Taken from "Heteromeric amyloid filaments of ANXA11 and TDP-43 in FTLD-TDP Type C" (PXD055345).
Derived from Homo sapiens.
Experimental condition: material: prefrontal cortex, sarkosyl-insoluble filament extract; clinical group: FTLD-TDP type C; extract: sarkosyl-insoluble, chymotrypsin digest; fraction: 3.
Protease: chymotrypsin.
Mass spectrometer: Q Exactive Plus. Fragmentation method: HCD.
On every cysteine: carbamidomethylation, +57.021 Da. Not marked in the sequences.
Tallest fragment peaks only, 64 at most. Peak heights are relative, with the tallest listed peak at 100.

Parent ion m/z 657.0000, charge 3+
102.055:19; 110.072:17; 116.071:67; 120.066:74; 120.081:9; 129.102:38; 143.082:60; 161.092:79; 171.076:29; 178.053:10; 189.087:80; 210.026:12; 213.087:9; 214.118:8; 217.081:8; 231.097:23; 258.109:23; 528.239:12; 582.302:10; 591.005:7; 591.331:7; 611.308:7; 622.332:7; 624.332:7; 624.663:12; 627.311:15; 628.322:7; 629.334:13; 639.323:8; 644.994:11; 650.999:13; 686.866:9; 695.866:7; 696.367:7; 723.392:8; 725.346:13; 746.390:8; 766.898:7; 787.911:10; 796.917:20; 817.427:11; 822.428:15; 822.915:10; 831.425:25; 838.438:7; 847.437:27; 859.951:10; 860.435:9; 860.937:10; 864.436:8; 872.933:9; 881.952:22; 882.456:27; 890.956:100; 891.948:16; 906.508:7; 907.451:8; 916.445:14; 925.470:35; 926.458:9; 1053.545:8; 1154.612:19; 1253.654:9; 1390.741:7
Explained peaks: 120.07 y1 +T, 725.35 y7, 925.47 y9 +TV, 1053.55 y10 +K, 1154.61 y11 +T, 1253.65 y12 +V, 1390.74 y13 +H, 695.87 y13²⁺, 746.39 y14²⁺ +T, 796.92 y15²⁺ +T, 847.44 y16²⁺ +T, 890.96 y17²⁺ +S, 189.09 b2 +ST, 916.45 b9, 686.87 b13²⁺, 817.43 b16²⁺ +GGF, 860.94 b17²⁺ +S, 102.06 y1-H2O, 231.10 y2-H2O, 907.45 y9-H2O, 787.91 y15-H2O²⁺, 838.44 y16-H2O²⁺, 881.95 y17-H2O²⁺, 882.46 y17-NH3²⁺, 171.08 b2-H2O, 258.11 b3-H2O, 161.09 a2, 651.00 precursor-H2O³⁺, 217.08 internal-SE, 110.07 H immonium, 120.08 F immonium, 696.37 y13²⁺+i
Best hit: STSTTTHVTKTVKGGFSET
Confidence: near certain, 99%
Alternatives: -
Modified residues: none
Elemental formula: C83H137N23O32
Calculated mass: 1967.9800 Da
Error: -0.9 ppm
Share of listed intensity explained: 62%
Backbone bonds with an ion: 14 of 18
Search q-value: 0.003
Source protein: Band 4.1-like protein 1 (EPB41L1, Q9H4G0)
Protein positions: 804-822
Protein's organism: Homo sapiens
Cleavage: one end was not made by the enzyme